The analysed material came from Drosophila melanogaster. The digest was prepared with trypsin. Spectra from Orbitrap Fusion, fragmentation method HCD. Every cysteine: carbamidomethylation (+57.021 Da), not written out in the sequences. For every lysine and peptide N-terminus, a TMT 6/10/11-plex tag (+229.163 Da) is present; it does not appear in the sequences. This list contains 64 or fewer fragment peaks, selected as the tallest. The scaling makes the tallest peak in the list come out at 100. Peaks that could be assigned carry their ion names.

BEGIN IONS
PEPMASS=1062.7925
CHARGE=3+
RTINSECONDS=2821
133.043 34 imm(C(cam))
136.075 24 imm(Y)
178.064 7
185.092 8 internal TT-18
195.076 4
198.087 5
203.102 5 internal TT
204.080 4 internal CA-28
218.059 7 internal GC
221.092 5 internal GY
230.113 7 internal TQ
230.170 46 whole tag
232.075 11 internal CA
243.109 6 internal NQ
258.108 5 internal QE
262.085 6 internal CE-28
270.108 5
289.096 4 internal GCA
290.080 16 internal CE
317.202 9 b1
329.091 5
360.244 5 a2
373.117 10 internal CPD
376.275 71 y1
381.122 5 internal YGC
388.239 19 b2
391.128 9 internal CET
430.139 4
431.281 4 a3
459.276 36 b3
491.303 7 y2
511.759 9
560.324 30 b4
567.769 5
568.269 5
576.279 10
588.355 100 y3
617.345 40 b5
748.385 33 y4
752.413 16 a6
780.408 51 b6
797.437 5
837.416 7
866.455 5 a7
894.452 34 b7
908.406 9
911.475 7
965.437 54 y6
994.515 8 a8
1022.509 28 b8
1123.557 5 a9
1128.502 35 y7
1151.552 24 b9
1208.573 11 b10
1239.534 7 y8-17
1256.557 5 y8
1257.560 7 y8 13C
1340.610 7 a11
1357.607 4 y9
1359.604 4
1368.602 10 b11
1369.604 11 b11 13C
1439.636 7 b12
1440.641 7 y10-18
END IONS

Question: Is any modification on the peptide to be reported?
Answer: None to report.

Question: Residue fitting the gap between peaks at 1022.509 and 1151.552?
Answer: The gap is 129.043, which matches glutamate (E), residue mass 129.043.

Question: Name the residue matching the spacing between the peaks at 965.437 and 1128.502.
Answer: Measured gap 163.065 versus residue mass 163.063: a match to tyrosine (Y).

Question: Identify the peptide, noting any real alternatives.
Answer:
  SAATGYNQEGCACETTQYGCCPDK - 0.99

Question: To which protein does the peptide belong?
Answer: Papilin (Ppn, Q868Z9), residues 1491 to 1514.

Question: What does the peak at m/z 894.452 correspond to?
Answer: m/z 894.452 is identified as b7, representing the first 7 residues (SAATGYN), charge 1+.

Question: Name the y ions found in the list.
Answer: y1, y2, y3, y4, y6, y7, y8 and y9.